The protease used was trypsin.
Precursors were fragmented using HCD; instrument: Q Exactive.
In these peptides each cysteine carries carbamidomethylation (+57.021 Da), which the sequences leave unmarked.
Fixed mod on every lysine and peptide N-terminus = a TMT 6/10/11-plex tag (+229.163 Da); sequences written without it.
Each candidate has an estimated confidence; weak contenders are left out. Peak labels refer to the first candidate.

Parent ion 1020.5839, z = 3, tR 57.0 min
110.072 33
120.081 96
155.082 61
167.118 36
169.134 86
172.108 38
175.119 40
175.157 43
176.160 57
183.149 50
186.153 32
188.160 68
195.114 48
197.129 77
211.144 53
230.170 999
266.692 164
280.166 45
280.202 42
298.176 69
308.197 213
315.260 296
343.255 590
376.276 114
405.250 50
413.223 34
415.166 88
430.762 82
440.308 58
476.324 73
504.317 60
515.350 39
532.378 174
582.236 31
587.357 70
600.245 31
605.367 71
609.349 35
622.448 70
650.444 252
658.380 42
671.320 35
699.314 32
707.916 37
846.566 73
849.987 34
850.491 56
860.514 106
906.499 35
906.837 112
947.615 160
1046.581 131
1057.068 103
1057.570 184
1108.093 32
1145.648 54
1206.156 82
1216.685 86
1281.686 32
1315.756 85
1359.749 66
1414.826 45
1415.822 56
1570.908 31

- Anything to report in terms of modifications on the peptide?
  Negative.

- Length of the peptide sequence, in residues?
  It has 27 residues.

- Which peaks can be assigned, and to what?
  376.276 y1 | 532.378 y2 | 266.692 y2²⁺ | 860.514 y6 | 430.762 y6²⁺ | 1046.581 y8 | 1145.648 y9 | 1216.685 y10 | 1315.756 y11 | 658.380 y11²⁺ | 1414.826 y12 | 707.916 y12²⁺ | 1570.908 y14 | 849.987 y16²⁺ | 1057.068 y20²⁺ | 906.499 y26³⁺ | 343.255 b1 | 440.308 b2 | 650.444 b4 | 846.566 b6 | 947.615 b7 | 515.350 y2-NH3 | 315.260 a1 | 622.448 a4 | 155.082 int. PG | 167.118 int. PP-CO | 169.134 int. PV-CO | 183.149 int. PL-CO | 195.114 int. PP | 197.129 int. PV | 211.144 int. PL | 280.166 int. PVT-H2O | 298.176 int. PVT | 308.197 int. PPL | 405.250 int. PPLP | 415.166 int. PGME | 504.317 int. PPLPV | 605.367 int. PPLPVT | 230.170 tag ion | 850.491 y16²⁺ isotope | 1057.570 y20²⁺ isotope | 1415.822 y12 isotope

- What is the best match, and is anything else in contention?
  LPPLPVTPGMEGAGVVVAVGEGVGDRK
Confidence: 99%